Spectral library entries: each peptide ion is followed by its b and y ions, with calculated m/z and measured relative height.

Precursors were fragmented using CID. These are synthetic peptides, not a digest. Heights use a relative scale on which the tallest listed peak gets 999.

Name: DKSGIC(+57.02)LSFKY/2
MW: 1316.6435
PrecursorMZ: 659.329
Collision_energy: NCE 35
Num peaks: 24
244.129 200 b2
251.137 11 b5 2+
310.176 273 y2
329.184 42 y5 2+
331.161 105 b3
388.183 42 b4
409.199 21 y6 2+
431.210 32 b8 2+
457.245 147 y3
465.741 42 y7 2+
494.252 32 y8 2+
501.267 410 b5
537.768 42 y9 2+
544.277 494 y4
568.792 326 b10 2+
601.816 831 y10 2+
774.381 431 b7
817.391 547 y6
861.413 273 b8
930.475 95 y7
987.497 389 y8
1008.482 894 b9
1074.529 999 y9
1136.577 116 b10

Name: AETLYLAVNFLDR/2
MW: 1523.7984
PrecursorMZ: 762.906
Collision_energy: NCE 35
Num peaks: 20
290.146 240 y2
302.135 40 b3
403.230 120 y3
415.219 70 b4
550.298 340 y4
578.282 170 b5
662.867 200 y11 2+
664.341 999 y5
691.366 350 b6
727.388 20 y12 2+
834.447 879 y7
861.472 450 b8
947.531 609 y8
975.515 100 b9
1110.594 360 y9
1122.583 120 b10
1223.678 40 y10
1235.667 280 b11
1324.726 30 y11
1350.694 50 b12

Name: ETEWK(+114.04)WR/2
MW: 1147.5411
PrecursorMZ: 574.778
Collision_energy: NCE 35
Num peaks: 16
175.119 100 y1
231.098 40 b2
360.140 80 b3
361.198 999 y2
394.682 20 b5 2+
395.211 370 y4 2+
459.733 100 y5 2+
487.722 50 b6 2+
510.257 180 y6 2+
546.219 270 b4
603.336 739 y3
788.357 120 b5
789.415 400 y4
918.458 150 y5
974.437 70 b6
1019.506 20 y6

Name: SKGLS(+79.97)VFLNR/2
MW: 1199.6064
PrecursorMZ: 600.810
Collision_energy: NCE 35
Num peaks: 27
175.119 30 y1
216.134 519 b2
273.156 40 b3
277.123 20 b5 2+
289.162 230 y2
324.695 100 y5 2+
326.657 30 b6 2+
386.240 210 b4
400.191 20 b7 2+
402.246 360 y3
408.194 20 y6 2+
456.733 80 b8 2+
464.736 110 y7 2+
493.247 180 y8 2+
513.755 120 b9 2+
549.314 969 y4
553.238 330 b5
557.294 829 y9 2+
648.383 400 y5
652.307 120 b6
799.375 100 b7
815.381 420 y6
912.459 120 b8
928.465 90 y7
985.487 999 y8
1026.502 100 b9
1113.582 20 y9

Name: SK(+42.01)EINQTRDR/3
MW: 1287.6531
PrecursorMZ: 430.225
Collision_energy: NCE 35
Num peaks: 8
175.119 20 y1
258.145 100 b2
387.187 50 b3
395.202 60 y6 2+
451.744 200 y7 2+
516.265 999 y8 2+
557.778 20 b9 2+
601.318 40 y9 2+

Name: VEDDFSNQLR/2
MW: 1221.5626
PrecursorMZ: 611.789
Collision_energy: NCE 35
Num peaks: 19
175.119 30 y1
229.118 250 b2
288.203 150 y2
344.145 90 b3
382.706 30 y6 2+
416.262 110 y3
459.172 160 b4
497.733 40 y8 2+
530.305 220 y4
562.254 80 y9 2+
617.337 370 y5
693.273 50 b6
764.405 320 y6
807.316 30 b7
879.432 200 y7
935.374 90 b8
994.459 999 y8
1048.458 100 b9
1123.501 60 y9

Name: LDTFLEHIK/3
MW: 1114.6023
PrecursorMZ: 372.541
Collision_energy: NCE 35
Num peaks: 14
147.113 10 y1
199.132 10 y3 2+
229.118 170 b2
260.197 20 y2
320.195 20 y5 2+
330.166 10 b3
393.729 90 y6 2+
397.256 20 y3
444.253 999 y7 2+
477.234 20 b4
501.766 959 y8 2+
526.298 60 y4
639.382 120 y5
786.451 20 y6

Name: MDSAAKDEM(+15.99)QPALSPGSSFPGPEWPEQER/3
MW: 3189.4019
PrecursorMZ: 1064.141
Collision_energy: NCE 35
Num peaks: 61
432.220 30 y3
476.181 20 b5
487.222 10 y7 2+
535.749 20 y8 2+
561.263 30 y4
562.223 10 b10 2+
610.750 20 b11 2+
612.786 599 y10 2+
646.268 60 b12 2+
658.315 490 y5
686.320 200 y11 2+
702.810 140 b13 2+
719.303 30 b7
729.836 40 y12 2+
746.326 140 b14 2+
773.352 40 y13 2+
794.853 50 b15 2+
801.863 30 y14 2+
823.363 20 b16 2+
844.395 400 y6
850.389 859 y15 2+
866.879 70 b17 2+
893.905 729 y16 2+
910.396 50 b18 2+
950.447 160 y17 2+
973.437 100 y7
983.930 180 b19 2+
995.381 110 b9
1032.456 310 b20 2+
1034.492 849 y19 2+
1070.490 40 y8
1098.521 90 y20 2+
1109.493 40 b22 2+
1123.439 470 b10
1127.512 100 y9
1172.039 10 y21 2+
1174.015 250 b23 2+
1220.492 20 b11
1224.564 999 y10
1236.560 30 y22 2+
1267.054 350 b24 2+
1291.529 80 b12
1315.581 20 b25 2+
1358.121 20 y24 2+
1371.633 90 y11
1380.102 30 b26 2+
1393.640 30 y25 2+
1404.613 360 b13
1429.159 20 y26 2+
1444.131 20 b27 2+
1458.665 130 y12
1491.645 340 b14
1508.652 60 b28 2+
1545.697 20 y13
1602.718 20 y14
1699.771 240 y15
1786.803 120 y16
1819.784 30 b18
1899.887 10 y17
1966.852 100 b19
1970.924 20 y18

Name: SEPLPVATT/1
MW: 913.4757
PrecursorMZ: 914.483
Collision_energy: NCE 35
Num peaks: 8
292.150 10 y3
391.219 10 y4
427.219 10 b4
488.271 729 y5
623.340 160 b6
694.377 250 b7
698.408 999 y7
795.425 290 b8

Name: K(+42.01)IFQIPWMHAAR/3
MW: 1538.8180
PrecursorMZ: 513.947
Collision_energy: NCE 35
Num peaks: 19
227.630 20 y4 2+
284.197 140 b2
317.193 20 y3
386.190 10 y6 2+
431.265 40 b3
434.716 250 y7 2+
454.252 60 y4
478.274 10 b7 2+
491.258 80 y8 2+
555.287 40 y9 2+
559.324 50 b4
585.293 40 y5
628.821 999 y10 2+
672.408 70 b5
685.364 60 y11 2+
769.461 10 b6
771.372 20 y6
868.425 200 y7
981.509 20 y8

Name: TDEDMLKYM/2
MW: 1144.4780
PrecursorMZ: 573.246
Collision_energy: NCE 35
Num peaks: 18
217.082 240 b2
313.122 999 y2
346.124 110 b3
417.189 20 b7 2+
441.217 979 y3
461.151 190 b4
465.209 20 y7 2+
498.721 230 b8 2+
522.722 50 y8 2+
554.301 490 y4
592.192 230 b5
685.341 240 y5
705.276 939 b6
800.368 300 y6
833.371 729 b7
929.411 529 y7
996.434 769 b8
1044.438 40 y8

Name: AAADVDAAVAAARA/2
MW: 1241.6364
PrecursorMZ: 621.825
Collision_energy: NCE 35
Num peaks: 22
246.156 40 y2
317.193 60 y3
329.146 20 b4
388.230 140 y4
428.214 70 b5
459.267 180 y5
543.241 40 b6
558.336 100 y6
577.302 999 b13 2+
586.307 10 y13 2+
614.278 20 b7
629.373 70 y7
685.315 70 b8
700.410 40 y8
784.384 140 b9
815.437 150 y9
855.421 130 b10
914.505 30 y10
926.458 80 b11
997.495 50 b12
1029.532 20 y11
1100.569 10 y12

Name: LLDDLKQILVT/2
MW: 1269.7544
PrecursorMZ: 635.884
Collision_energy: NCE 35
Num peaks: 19
219.134 90 y2
227.175 30 b2
332.218 30 y3
342.202 40 b3
457.229 90 b4
470.279 100 b8 2+
526.821 509 b9 2+
570.313 410 b5
573.361 20 y5
576.355 999 b10 2+
698.408 30 b6
701.456 50 y6
814.540 20 y7
826.467 40 b7
929.567 20 y8
939.551 210 b8
1044.594 70 y9
1052.635 450 b9
1151.703 50 b10

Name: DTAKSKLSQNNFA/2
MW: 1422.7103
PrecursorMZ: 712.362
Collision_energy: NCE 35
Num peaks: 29
217.082 64 b2
237.123 42 y2
288.119 32 b3
316.174 21 b6 2+
351.166 32 y3
416.214 106 b4
465.209 64 y4
480.261 32 b9 2+
503.246 170 b5
504.759 64 y9 2+
537.283 117 b10 2+
568.807 330 y10 2+
593.268 351 y5
594.304 457 b11 2+
604.325 404 y11 2+
631.341 287 b6
654.849 903 y12 2+
667.839 999 b12 2+
680.300 393 y6
744.425 383 b7
793.384 170 y7
831.457 191 b8
921.479 191 y8
959.516 330 b9
1008.511 765 y9
1073.559 159 b10
1136.606 106 y10
1187.601 53 b11
1207.643 64 y11